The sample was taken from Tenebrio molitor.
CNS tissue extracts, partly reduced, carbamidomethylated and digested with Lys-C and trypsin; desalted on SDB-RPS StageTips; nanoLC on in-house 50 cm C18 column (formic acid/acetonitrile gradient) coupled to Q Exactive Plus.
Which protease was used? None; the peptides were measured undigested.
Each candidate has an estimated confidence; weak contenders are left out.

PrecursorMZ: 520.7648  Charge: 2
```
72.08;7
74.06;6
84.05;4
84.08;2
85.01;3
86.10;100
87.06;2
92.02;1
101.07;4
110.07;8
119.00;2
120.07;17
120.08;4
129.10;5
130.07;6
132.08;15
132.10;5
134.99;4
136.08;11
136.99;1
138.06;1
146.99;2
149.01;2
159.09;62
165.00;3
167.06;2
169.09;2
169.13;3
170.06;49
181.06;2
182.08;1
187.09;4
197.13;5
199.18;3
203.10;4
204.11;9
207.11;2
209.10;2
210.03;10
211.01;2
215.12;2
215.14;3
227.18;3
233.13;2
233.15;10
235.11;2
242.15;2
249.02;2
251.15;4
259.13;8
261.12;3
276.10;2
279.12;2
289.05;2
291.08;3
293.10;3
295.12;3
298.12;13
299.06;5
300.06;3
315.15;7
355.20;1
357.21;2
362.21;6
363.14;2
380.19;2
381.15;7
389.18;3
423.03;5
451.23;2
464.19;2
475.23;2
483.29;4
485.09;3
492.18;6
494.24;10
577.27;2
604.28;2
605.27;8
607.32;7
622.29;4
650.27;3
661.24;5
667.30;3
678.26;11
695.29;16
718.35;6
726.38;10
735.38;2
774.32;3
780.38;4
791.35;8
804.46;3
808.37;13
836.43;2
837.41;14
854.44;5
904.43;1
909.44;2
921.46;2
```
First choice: WQNEHLLT
Posterior probability: 99%
Modifications: none
Precursor mass error: +6.1 ppm
Bonds covered: 6 of 7
Protein match: Actin-interacting protein 1 (GEV33_002726, A0A8J6HSL4)
Protein positions: 286-293
Organism: Tenebrio molitor
Residues the ladder does not order: N3-E4
Labelled peaks:
m/z 120.07: y1
m/z 233.15: y2
m/z 483.29: y4
m/z 242.15: y4++
m/z 726.38: y6
m/z 854.44: y7
m/z 315.15: b2
m/z 695.29: b5
m/z 808.37: b6
m/z 921.46: b7
m/z 215.14: y2-H2O
m/z 836.43: y7-H2O
m/z 837.41: y7-NH3
m/z 298.12: b2-NH3
m/z 678.26: b5-NH3
m/z 791.35: b6-NH3
m/z 904.43: b7-NH3
m/z 667.30: a5
m/z 780.38: a6
m/z 199.18: LL-CO internal
m/z 227.18: LL internal
m/z 251.15: HL internal
m/z 363.14: NEH-H2O internal
m/z 380.19: EHL internal
m/z 381.15: NEH internal
m/z 494.24: NEHL internal
m/z 74.06: imm(T)
m/z 84.05: imm(E-H2O)
m/z 86.10: imm(L/I)
m/z 87.06: imm(N)
m/z 101.07: imm(Q)
m/z 110.07: imm(H)
m/z 159.09: imm(W)